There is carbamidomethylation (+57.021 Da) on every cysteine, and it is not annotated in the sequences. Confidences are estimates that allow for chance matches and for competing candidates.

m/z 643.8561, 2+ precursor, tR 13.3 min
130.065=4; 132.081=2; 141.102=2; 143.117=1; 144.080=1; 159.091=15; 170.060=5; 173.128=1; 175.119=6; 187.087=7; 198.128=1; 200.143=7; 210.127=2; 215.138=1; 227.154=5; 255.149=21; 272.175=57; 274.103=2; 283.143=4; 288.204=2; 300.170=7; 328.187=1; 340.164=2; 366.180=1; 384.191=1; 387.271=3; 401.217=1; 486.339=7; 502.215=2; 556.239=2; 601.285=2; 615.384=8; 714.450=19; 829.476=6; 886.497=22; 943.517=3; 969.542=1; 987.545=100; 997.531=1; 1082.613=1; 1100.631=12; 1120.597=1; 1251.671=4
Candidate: WITGDVEVVLR, high, 99%
Mods: none
Calculated monoisotopic mass: 1285.7030 Da
Error: -4.2 ppm
Intensity explained: 76%
Bond coverage: 10 of 10
Precursor neutral mass: 1285.698 Da
Identified fragments: 987.545: y9; 272.175: a2; 886.497: y8; 714.450: y6; 159.091: immonium W; 1100.631: y10; 615.384: y5; 300.170: b2; 486.339: y4; 175.119: y1; 829.476: y7; 387.271: y3; 288.204: y2; 274.103: int TGD; 215.138: int IT; 401.217: b3; 969.542: y9-H2O; 328.187: int VEV; 1082.613: y10-H2O

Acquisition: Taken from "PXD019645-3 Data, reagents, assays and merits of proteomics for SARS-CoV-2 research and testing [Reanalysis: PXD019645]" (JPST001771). Sample details: material: cells. The proteins underwent trypsin digestion. The spectra were recorded on Orbitrap Fusion Lumos.